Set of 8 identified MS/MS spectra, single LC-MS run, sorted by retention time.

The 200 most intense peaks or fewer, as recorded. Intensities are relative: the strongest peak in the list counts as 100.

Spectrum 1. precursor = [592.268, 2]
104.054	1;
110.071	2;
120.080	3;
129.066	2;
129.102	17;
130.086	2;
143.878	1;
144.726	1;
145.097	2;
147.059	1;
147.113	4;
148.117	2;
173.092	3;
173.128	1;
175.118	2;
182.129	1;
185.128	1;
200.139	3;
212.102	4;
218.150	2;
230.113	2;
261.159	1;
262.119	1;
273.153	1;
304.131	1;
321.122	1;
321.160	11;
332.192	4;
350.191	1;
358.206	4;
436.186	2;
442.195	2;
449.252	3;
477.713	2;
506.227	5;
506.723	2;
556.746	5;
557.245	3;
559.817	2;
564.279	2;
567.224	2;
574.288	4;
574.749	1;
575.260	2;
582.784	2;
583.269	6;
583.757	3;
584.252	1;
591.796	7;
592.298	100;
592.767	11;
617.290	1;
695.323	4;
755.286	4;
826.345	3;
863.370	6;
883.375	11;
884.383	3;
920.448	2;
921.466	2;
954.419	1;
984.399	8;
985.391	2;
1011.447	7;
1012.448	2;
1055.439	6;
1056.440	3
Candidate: KATGAGMMDC[+71.0371]K
Match probability: 90%
Peak assignments:
immonium M: 104.054
y1-18: 129.102
y1-17: 130.086
y1: 147.113
b2-18: 182.129
b2: 200.139
int ATG-18: 212.102
int ATG: 230.113
y2-17: 304.131
y2: 321.160
b4: 358.206
y3: 436.186
y4: 567.224
p-18^2: 583.269
p-17^2: 583.757
y6: 755.286
b9: 863.370
y9: 984.399
y10: 1055.439
y10 isotope: 1056.440

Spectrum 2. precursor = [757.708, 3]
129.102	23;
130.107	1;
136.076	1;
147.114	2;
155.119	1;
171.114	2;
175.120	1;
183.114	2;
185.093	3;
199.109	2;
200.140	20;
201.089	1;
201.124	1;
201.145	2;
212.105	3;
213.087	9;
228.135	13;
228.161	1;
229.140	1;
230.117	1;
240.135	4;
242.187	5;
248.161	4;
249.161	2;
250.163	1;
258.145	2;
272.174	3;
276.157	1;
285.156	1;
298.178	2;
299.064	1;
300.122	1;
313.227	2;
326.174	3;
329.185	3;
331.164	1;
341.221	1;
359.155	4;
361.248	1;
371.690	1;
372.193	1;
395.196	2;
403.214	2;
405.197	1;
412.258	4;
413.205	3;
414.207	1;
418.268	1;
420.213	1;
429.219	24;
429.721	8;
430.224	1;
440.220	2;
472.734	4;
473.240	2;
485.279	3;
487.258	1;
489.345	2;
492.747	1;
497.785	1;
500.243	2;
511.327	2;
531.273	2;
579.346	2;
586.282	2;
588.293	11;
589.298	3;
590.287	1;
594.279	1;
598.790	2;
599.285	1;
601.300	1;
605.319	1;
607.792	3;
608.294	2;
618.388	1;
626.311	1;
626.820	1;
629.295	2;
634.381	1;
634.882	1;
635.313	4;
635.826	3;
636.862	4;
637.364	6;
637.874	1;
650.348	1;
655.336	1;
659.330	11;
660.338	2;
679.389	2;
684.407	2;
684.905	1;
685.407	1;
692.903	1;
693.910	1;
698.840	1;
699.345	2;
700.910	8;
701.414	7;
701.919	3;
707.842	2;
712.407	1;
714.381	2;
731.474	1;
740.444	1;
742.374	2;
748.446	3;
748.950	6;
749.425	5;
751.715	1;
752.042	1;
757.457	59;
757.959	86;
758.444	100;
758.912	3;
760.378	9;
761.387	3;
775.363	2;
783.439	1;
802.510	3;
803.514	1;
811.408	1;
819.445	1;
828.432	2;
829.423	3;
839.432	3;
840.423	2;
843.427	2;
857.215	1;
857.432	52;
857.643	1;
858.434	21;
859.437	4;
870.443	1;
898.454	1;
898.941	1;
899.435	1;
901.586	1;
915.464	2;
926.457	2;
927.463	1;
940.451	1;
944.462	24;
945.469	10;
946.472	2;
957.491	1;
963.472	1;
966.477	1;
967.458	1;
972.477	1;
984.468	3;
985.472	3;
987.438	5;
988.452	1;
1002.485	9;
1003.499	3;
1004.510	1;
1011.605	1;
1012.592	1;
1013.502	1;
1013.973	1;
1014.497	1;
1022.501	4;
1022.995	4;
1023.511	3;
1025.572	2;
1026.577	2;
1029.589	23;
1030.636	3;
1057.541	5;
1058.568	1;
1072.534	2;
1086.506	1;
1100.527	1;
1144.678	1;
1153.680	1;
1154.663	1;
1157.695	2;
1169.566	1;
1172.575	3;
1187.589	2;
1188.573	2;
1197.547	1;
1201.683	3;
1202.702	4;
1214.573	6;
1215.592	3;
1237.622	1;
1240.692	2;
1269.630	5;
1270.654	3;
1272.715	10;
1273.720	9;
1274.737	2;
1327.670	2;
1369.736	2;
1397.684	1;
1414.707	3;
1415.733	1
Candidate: NLTEQKNSSPDISPTAGQMPR
Match probability: 99%
Bonds covered: 18 of 20 | Order not shown by the fragments: N1-L2, E4-Q5
Peak assignments:
int PT-28: 171.114
y1: 175.120
int IS-18: 183.114
int SP: 185.093
int PT: 199.109
a2: 200.140
int IS: 201.124
a2 isotope: 201.145
int PD: 213.087
b2: 228.135
b2 isotope: 229.140
y2: 272.174
int ISP: 298.178
int SPD: 300.122
int PDI: 326.174
b3: 329.185
int TEQ: 359.155
y7-18^2: 371.690
y7-18^2 isotope: 372.193
y3: 403.214
int SPDI: 413.205
int SPDI isotope: 414.207
y8-18^2: 420.213
y8^2: 429.219
y8^2 isotope: 429.721
y8^2 2nd isotope: 430.224
b4-18: 440.220
y9^2: 472.734
y9^2 isotope: 473.240
b9-18^2: 492.747
y4: 531.273
b5: 586.282
y5: 588.293
y5 isotope: 589.298
b11-18^2: 598.790
b11^2: 607.792
b11^2 isotope: 608.294
y12-18^2: 626.311
y12^2: 635.313
b12-18^2: 655.336
y6: 659.330
y6 isotope: 660.338
b13-18^2: 698.840
b13-17^2: 699.345
b13^2: 707.842
b6: 714.381
y7-18: 742.374
p-18^3: 751.715
y7: 760.378
y7 isotope: 761.387
b7-17: 811.408
b7: 828.432
y8-18: 839.432
y16^2: 843.427
y8: 857.432
y8 isotope: 858.434
y8 2nd isotope: 859.437
y17-18^2: 898.454
y17-17^2: 898.941
y17-17^2 isotope: 899.435
b8: 915.464
y9-18: 926.457
y9-18 isotope: 927.463
y9: 944.462
y9 isotope: 945.469
y9 2nd isotope: 946.472
y18-17^2: 963.472
b9-18: 984.468
b9-17: 985.472
b9: 1002.485
y19-18^2: 1013.502
y19-17^2: 1013.973
y19^2: 1022.501
y19^2 isotope: 1022.995
y10: 1057.541
y11: 1172.575
b11-17: 1197.547
b11: 1214.573
y12: 1269.630
b12: 1327.670
b13-17: 1397.684
b13: 1414.707

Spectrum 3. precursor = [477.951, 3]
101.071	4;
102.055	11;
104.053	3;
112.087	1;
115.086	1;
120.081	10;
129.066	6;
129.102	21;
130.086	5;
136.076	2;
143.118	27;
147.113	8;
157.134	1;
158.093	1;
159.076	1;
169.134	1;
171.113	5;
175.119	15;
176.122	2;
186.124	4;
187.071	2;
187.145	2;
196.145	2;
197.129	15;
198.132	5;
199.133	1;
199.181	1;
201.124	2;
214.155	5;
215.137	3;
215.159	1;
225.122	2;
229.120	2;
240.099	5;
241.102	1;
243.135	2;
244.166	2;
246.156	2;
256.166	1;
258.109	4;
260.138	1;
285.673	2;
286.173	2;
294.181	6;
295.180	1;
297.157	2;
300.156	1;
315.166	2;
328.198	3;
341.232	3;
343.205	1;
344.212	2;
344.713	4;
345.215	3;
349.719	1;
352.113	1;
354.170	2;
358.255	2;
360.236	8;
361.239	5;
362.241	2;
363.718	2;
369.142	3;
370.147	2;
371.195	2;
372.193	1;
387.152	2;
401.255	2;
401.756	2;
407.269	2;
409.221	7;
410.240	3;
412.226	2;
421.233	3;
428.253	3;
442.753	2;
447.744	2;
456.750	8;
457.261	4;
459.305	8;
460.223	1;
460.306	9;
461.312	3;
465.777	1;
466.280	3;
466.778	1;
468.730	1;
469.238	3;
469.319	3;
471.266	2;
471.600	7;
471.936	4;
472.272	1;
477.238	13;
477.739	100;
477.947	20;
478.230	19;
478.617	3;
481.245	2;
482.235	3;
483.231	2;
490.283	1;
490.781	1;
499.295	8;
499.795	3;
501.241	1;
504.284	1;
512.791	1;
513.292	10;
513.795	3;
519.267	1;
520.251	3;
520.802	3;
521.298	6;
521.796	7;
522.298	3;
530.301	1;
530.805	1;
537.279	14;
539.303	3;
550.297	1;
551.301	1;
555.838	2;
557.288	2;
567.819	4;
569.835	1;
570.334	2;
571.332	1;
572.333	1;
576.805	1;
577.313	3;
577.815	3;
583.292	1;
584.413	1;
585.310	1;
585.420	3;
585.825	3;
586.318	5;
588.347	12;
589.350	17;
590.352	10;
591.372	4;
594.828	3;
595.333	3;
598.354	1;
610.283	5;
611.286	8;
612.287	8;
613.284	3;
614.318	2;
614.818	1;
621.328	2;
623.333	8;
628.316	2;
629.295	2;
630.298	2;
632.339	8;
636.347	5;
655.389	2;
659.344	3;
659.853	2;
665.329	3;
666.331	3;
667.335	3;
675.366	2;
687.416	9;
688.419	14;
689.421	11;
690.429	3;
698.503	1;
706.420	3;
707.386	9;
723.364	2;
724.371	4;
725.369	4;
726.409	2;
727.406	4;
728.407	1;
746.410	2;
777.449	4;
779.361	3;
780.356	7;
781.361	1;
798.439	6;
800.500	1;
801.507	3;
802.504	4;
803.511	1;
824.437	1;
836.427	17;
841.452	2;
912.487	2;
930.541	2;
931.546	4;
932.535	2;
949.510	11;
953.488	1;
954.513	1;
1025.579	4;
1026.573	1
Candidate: RLAKGEADAILFK
Match probability: 90%
Bonds covered: 9 of 12 | Order not shown by the fragments: R1-A3, G5-E6
Peak assignments:
immonium E: 102.055
immonium R-17: 112.087
immonium F: 120.081
y1-18: 129.102
y1-17: 130.086
y1: 147.113
y2: 294.181
b6^2: 328.198
b3: 341.232
y6-18^2: 344.713
y6-18^2 isotope: 345.215
b7^2: 363.718
y3: 407.269
b8-18^2: 412.226
b8^2: 421.233
b9-18^2: 447.744
b9^2: 456.750
b4: 469.319
p^3: 477.947
b10-18^2: 504.284
b10^2: 513.292
b10^2 isotope: 513.795
b11^2: 569.835
b6: 655.389
y6: 706.420
y7: 777.449
b8-17: 824.437
b8: 841.452
b9: 912.487
b10: 1025.579
Probably mixed in: QIEQEIVEVGKR, 3+, precursor 476.60. Ions: y1 175.119, y3 360.236, b3 371.195, y4 459.305, y5 588.347, y6 687.416, y7 800.500

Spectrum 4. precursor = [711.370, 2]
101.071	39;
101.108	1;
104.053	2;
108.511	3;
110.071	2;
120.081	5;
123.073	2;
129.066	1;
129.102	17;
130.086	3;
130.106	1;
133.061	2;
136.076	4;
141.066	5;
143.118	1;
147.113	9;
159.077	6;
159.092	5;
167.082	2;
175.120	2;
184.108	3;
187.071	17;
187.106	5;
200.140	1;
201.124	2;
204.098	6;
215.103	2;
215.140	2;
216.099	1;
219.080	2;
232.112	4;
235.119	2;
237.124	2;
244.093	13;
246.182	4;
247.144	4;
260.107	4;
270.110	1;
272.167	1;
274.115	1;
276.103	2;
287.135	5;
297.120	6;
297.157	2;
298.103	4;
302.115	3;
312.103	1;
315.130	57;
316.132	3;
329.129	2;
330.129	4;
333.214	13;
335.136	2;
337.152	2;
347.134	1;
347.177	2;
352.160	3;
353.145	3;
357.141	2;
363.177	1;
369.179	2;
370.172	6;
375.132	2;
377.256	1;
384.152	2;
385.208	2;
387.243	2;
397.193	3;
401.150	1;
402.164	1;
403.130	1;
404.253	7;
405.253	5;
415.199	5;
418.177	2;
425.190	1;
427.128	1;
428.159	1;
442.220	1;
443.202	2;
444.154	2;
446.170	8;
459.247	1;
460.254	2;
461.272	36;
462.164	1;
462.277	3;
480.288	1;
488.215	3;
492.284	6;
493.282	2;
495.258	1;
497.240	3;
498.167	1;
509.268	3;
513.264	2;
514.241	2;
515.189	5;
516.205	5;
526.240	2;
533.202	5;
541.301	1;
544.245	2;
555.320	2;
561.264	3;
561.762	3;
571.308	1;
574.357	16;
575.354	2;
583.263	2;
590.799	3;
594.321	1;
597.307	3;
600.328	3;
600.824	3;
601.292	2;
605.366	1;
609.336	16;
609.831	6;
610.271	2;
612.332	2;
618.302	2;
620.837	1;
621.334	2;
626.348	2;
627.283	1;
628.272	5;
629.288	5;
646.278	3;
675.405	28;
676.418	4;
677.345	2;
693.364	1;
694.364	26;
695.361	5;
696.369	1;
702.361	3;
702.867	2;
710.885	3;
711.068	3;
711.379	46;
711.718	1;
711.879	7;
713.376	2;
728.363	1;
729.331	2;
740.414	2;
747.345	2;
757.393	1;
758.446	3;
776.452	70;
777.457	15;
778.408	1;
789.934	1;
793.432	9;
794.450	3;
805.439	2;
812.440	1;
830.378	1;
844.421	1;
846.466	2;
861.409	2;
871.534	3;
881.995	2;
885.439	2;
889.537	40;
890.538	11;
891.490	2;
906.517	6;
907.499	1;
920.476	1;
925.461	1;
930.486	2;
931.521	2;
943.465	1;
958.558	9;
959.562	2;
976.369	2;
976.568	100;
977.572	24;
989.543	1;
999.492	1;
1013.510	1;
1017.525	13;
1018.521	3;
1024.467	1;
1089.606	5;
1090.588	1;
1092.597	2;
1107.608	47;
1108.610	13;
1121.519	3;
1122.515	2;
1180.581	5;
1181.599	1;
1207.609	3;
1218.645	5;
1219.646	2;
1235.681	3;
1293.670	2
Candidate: DVDWLVPHQANK
Match probability: 90%
Bonds covered: 8 of 11 | Order not shown by the fragments: D1-V2, Q9-N11
Peak assignments:
immonium Q: 101.071
immonium K: 101.108
immonium H: 110.071
y1-18: 129.102
y1-17: 130.086
y1-18 isotope: 130.106
y1: 147.113
immonium W: 159.092
a2: 187.106
b2: 215.103
b3: 330.129
y4: 460.254
a4: 488.215
b4: 516.205
y5: 597.307
b5: 629.288
y6-17: 677.345
y6: 694.364
p-18^2: 702.361
p-18^2 isotope: 702.867
b6: 728.363
y7: 793.432
y8: 906.517
y9: 1092.597
y10: 1207.609
Probably mixed in: KLYPDAELPTFK, 2+, precursor 711.39. Ions: b3 405.253, y4 492.284, y5 605.366, y8 920.476, y9 1017.525, y11 1293.670

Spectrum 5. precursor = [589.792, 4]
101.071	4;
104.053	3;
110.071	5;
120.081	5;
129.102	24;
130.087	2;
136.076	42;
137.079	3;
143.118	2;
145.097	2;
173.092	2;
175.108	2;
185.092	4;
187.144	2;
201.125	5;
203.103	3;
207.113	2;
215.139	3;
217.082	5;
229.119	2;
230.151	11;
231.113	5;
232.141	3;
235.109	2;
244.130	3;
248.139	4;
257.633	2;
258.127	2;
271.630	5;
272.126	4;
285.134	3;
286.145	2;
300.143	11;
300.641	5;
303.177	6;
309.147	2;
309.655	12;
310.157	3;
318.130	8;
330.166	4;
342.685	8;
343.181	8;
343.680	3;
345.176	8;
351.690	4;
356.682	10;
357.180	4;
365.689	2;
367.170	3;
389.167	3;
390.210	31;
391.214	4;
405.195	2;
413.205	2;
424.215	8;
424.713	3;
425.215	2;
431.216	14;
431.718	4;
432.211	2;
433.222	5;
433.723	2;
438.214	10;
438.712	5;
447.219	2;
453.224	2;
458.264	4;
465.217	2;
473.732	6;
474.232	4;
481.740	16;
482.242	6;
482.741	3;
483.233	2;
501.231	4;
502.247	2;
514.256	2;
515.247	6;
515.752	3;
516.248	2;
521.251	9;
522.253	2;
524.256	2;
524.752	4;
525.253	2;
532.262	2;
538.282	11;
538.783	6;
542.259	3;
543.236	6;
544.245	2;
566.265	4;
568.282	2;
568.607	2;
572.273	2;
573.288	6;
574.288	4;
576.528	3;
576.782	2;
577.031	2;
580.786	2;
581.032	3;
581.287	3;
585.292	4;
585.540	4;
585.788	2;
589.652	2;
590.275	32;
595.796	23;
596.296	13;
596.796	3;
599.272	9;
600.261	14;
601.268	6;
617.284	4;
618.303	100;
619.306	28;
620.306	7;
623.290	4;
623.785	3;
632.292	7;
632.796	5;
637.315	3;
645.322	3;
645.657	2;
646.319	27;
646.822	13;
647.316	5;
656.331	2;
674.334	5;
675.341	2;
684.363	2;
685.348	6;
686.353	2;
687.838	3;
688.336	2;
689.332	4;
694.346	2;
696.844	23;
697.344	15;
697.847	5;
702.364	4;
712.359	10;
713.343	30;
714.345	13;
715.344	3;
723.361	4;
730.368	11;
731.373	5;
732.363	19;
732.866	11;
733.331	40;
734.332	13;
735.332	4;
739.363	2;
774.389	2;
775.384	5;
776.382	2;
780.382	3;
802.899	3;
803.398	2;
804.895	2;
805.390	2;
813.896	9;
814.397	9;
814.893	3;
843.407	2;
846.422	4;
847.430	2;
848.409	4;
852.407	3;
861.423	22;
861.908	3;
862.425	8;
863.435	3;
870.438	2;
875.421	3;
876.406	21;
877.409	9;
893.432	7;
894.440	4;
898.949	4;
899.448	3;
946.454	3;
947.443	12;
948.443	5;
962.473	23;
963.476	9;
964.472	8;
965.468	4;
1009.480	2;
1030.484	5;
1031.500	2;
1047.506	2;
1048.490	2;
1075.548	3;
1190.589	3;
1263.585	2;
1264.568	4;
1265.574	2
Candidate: QFFHGLYATTDITKDPMSAGR
Match probability: 99%
Bonds covered: 18 of 20 | Order not shown by the fragments: Q1-F2, G20-R21
Peak assignments:
a1: 101.071
immonium M: 104.053
immonium H: 110.071
immonium F: 120.081
immonium Y: 136.076
immonium Y isotope: 137.079
int AT-28: 145.097
int AT: 173.092
int TT-28: 175.108
int TT-18: 185.092
int IT-28: 187.144
int DI-28: 201.125
int TT: 203.103
int YA-28: 207.113
int IT: 215.139
int TD: 217.082
int DI: 229.119
int TK: 230.151
y2: 232.141
int YA: 235.109
int KD: 244.130
a2: 248.139
b2-18: 258.127
b4-18^2: 271.630
int FH: 285.134
b5-18^2: 300.143
y3: 303.177
b5^2: 309.147
y6^2: 309.655
y6^2 isotope: 310.157
int TTD: 318.130
int TDI: 330.166
int TKD: 345.176
b6-18^2: 356.682
b6^2: 365.689
y7^2: 367.170
int ATTD: 389.167
y4: 390.210
y4 isotope: 391.214
b3-18: 405.195
y8^2: 431.216
y8^2 isotope: 431.718
b7-18^2: 438.214
b7-18^2 isotope: 438.712
b7^2: 447.219
int DITK: 458.264
b8-18^2: 473.732
b8-18^2 isotope: 474.232
y9^2: 481.740
y9^2 isotope: 482.242
y9^2 2nd isotope: 482.741
y5: 521.251
y5 isotope: 522.253
b9-18^2: 524.256
b9-17^2: 524.752
b9-17^2 isotope: 525.253
y10^2: 538.282
y10^2 isotope: 538.783
b4-17: 543.236
p-18^4: 585.292
p-17^4: 585.540
p-17^4 isotope: 585.788
y11^2: 595.796
y11^2 isotope: 596.296
y11^2 2nd isotope: 596.796
b5-18: 599.272
b5-17: 600.261
b5-17 isotope: 601.268
b5: 617.284
y6: 618.303
y6 isotope: 619.306
y6 2nd isotope: 620.306
b11-18^2: 632.292
b11-18^2 isotope: 632.796
y12-18^2: 637.315
y18^3: 645.322
y18^3 isotope: 645.657
y12^2: 646.319
y12^2 isotope: 646.822
y13-18^2: 687.838
y13-18^2 isotope: 688.336
b12-17^2: 689.332
y19^3: 694.346
y13^2: 696.844
y13^2 isotope: 697.344
y13^2 2nd isotope: 697.847
b6-18: 712.359
b6-17: 713.343
b6-17 isotope: 714.345
b6-17 2nd isotope: 715.344
y14-18^2: 723.361
b6: 730.368
b6 isotope: 731.373
y14^2: 732.363
y14^2 isotope: 732.866
y7: 733.331
y7 isotope: 734.332
y7 2nd isotope: 735.332
b13-18^2: 739.363
y15-18^2: 804.895
y15-18^2 isotope: 805.390
y15^2: 813.896
y15^2 isotope: 814.397
y15^2 2nd isotope: 814.893
y8-18: 843.407
y8: 861.423
y8 isotope: 862.425
y8 2nd isotope: 863.435
y16^2: 870.438
b7-18: 875.421
b7-17: 876.406
b7-17 isotope: 877.409
b7: 893.432
b7 isotope: 894.440
y17^2: 898.949
y17^2 isotope: 899.448
b8-18: 946.454
b8-17: 947.443
b8-17 isotope: 948.443
y9: 962.473
y9 isotope: 963.476
y9 2nd isotope: 964.472
y9 3rd isotope: 965.468
b9-18: 1047.506
b9-17: 1048.490
y10: 1075.548
y11: 1190.589
b11-18: 1263.585
b11-17: 1264.568
b11-17 isotope: 1265.574

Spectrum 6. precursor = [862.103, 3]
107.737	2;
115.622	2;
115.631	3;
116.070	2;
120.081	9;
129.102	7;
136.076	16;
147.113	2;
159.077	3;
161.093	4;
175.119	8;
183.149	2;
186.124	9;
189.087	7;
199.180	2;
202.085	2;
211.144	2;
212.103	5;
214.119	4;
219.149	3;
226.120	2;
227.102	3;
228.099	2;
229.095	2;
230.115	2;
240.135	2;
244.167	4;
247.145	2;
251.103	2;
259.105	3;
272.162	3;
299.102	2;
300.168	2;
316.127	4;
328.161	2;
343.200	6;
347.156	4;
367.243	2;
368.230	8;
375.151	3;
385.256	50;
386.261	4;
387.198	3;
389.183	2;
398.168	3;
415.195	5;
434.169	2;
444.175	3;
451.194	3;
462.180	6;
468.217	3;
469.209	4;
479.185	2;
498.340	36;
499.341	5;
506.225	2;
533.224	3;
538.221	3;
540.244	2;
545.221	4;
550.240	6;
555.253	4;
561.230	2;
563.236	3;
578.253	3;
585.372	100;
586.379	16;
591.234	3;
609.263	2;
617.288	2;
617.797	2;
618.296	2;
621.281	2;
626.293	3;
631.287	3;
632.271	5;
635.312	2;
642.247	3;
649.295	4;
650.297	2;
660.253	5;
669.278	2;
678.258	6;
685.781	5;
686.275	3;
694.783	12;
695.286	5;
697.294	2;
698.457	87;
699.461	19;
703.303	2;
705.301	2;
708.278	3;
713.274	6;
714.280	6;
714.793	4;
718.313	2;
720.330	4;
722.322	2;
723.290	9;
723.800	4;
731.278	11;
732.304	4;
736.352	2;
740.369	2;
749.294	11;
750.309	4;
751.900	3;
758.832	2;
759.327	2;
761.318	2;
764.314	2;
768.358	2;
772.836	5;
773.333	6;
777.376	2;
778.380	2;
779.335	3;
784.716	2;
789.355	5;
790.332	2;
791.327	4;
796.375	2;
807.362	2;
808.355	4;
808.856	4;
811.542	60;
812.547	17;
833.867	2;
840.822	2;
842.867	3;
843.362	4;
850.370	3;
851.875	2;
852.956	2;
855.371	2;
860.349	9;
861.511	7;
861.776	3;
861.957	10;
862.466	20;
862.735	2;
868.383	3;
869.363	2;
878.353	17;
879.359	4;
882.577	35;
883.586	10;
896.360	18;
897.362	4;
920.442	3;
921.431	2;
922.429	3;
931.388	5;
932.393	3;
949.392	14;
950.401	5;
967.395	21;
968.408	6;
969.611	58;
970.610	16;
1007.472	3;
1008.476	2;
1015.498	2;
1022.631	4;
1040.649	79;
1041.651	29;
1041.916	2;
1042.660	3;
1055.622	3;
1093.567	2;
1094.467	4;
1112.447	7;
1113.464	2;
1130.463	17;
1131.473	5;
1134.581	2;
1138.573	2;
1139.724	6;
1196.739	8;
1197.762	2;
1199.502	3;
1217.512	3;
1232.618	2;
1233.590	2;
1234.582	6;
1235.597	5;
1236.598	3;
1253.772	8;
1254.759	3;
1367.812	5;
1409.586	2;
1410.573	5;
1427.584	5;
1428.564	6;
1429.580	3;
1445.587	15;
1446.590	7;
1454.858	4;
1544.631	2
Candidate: STGTDTDAFAYSNGGVASALISLPLR
Match probability: 99%
Bonds covered: 22 of 25 | Order not shown by the fragments: S1-T2, G3-T4, P24-L25
Peak assignments:
immonium F: 120.081
immonium Y: 136.076
int TG: 159.077
a2: 161.093
y1: 175.119
int LP-28: 183.149
b2: 189.087
int LP: 211.144
int ASA-18: 212.103
int GGV: 214.119
b3-18: 228.099
int NGG: 229.095
int ASA: 230.115
int YS: 251.103
int SNG: 259.105
int SAL: 272.162
int SNGG: 316.127
int NGGV: 328.161
int ASAL: 343.200
b4: 347.156
y3-18: 367.243
y3-17: 368.230
int TGTD: 375.151
y3: 385.256
y3 isotope: 386.261
b5-18: 444.175
b5: 462.180
int FAYS: 469.209
y4: 498.340
y4 isotope: 499.341
b6-18: 545.221
b6: 563.236
y5: 585.372
y5 isotope: 586.379
b7-18: 660.253
b7: 678.258
y6: 698.457
y6 isotope: 699.461
b8-18: 731.278
b8: 749.294
y7: 811.542
y7 isotope: 812.547
b9-18: 878.353
b9-18 isotope: 879.359
y8: 882.577
y8 isotope: 883.586
b9: 896.360
b9 isotope: 897.362
b10-18: 949.392
b10-18 isotope: 950.401
b10: 967.395
y9: 969.611
y9 isotope: 970.610
y10-18: 1022.631
y10: 1040.649
y10 isotope: 1041.651
y10 2nd isotope: 1042.660
b11-18: 1112.447
b11: 1130.463
b11 isotope: 1131.473
y11: 1139.724
y12: 1196.739
y13: 1253.772
y14: 1367.812
b15-18: 1427.584
b15-17: 1428.564
b15-17 isotope: 1429.580
b15: 1445.587
b15 isotope: 1446.590

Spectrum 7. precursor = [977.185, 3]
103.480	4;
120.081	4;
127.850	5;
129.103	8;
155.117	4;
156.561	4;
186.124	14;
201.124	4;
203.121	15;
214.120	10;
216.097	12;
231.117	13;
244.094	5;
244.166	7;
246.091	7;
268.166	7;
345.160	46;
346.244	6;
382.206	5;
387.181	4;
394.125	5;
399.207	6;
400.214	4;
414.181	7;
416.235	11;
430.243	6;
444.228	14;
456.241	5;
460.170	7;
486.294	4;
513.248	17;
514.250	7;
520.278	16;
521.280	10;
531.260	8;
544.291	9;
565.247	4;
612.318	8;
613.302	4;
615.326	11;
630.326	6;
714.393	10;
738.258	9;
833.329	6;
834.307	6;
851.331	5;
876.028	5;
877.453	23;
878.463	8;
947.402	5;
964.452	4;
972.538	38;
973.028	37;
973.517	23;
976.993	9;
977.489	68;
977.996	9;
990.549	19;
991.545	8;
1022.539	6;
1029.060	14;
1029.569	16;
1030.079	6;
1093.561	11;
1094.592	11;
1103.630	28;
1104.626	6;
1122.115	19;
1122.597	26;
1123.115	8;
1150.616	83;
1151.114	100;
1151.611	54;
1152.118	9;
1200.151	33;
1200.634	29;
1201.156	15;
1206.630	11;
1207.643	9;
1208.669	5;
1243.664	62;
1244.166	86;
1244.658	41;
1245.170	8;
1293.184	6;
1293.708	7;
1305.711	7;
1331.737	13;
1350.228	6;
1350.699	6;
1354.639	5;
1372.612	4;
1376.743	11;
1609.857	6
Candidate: VMNVSVGGELPAAAEKAVLAAAEEFEKAK
Match probability: 90%
Bonds covered: 13 of 28 | Order not shown by the fragments: V1-M2, G8-E9, P11-K16, A20-E26, K27-K29
Peak assignments:
immonium F: 120.081
y1-18: 129.103
int NV-28: 186.124
y2-17: 201.124
a2: 203.121
int NV: 214.120
b2: 231.117
int GGE: 244.094
int MN: 246.091
b3: 345.160
y3: 346.244
a4: 416.235
b4: 444.228
b5-18: 513.248
b5-18 isotope: 514.250
b5: 531.260
b6-18: 612.318
b6-17: 613.302
b6: 630.326
y19^2: 972.538
y20^2: 1029.060
y20^2 isotope: 1029.569
y20^2 2nd isotope: 1030.079
y10: 1093.561
y22^2: 1122.115
y23^2: 1150.616
y23^2 isotope: 1151.114
y23^2 2nd isotope: 1151.611
y23^2 3rd isotope: 1152.118
y24^2: 1200.151
y11: 1206.630
y11 isotope: 1207.643
y25^2: 1243.664
y25^2 isotope: 1244.166
y25^2 2nd isotope: 1244.658
y25^2 3rd isotope: 1245.170
y26^2: 1293.184
y12: 1305.711
y27^2: 1350.228
y13: 1376.743

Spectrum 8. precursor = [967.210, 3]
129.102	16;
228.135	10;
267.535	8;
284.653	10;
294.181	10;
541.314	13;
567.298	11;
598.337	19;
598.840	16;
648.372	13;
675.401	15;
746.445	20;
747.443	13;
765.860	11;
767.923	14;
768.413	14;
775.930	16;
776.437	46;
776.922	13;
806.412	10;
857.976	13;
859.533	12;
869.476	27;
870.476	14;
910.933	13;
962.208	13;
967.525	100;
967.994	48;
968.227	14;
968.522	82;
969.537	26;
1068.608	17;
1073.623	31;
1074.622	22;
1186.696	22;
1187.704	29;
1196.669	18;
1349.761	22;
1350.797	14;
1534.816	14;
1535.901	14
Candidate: LDGIKDNIVLNVANAYLDVLAAKESLK
Match probability: 90%
Bonds covered: 10 of 26 | Order not shown by the fragments: L1-I8, V9-L10, V12-A13, N14-A15, D18-V19, A22-K27
Peak assignments:
y1-18: 129.102
int NI: 228.135
b10^2: 541.314
b11^2: 598.337
b11^2 isotope: 598.840
y6: 675.401
y7: 746.445
y7 isotope: 747.443
y14^2: 767.923
b15^2: 775.930
y8: 859.533
b8: 869.476
b8 isotope: 870.476
b20-18^2: 1068.608
y10: 1073.623
y10 isotope: 1074.622
y11: 1186.696
y11 isotope: 1187.704
y12: 1349.761

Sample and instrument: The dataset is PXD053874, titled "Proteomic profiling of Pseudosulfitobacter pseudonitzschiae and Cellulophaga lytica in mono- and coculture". The study's record names Cellulophaga lytica and Pseudosulfitobacter pseudonitzschiae. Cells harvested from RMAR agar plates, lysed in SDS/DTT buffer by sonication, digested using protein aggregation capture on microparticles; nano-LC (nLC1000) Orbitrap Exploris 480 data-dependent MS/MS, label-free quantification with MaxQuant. The sample: material: cells from agar colonies; medium: RMAR agar (1.2% agar). Protein digestion was performed with trypsin. MS2 spectra: HCD, acquired on Orbitrap Exploris 480.